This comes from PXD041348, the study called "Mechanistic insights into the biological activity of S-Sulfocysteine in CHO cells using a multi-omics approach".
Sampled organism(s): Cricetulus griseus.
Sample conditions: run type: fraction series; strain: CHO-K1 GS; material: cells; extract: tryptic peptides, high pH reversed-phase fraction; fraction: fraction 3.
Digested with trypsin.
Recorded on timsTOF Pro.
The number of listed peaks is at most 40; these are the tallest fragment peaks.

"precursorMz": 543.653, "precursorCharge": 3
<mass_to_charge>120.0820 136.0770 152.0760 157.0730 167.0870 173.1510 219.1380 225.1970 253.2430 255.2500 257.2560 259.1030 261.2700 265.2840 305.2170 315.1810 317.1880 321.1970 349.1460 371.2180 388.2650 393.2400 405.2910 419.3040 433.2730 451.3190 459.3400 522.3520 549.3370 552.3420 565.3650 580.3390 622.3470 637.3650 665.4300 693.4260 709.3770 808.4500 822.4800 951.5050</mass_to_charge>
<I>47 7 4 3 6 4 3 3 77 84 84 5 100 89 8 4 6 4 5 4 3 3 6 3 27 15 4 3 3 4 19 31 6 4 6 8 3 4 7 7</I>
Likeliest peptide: [+304.2071]-QFLEEINK[+304.2071]
Confidence: 99%
Modifications: a TMTpro tag on the N-terminus and a TMTpro tag on K8
Elemental formula: C62[13C]14H123N13[15N]4O21
Monoisotopic mass: 1627.9431 Da
Precursor neutral mass: 1627.937 Da
Order taken from the database: none
Peak annotations:
m/z 120.0820: immonium F
m/z 305.2170: tag ion
m/z 433.2730: b1
m/z 451.3190: y1
m/z 552.3420: a2
m/z 565.3650: y2
m/z 580.3390: b2
m/z 665.4300: a3
m/z 693.4260: b3
m/z 822.4800: b4
m/z 951.5050: b5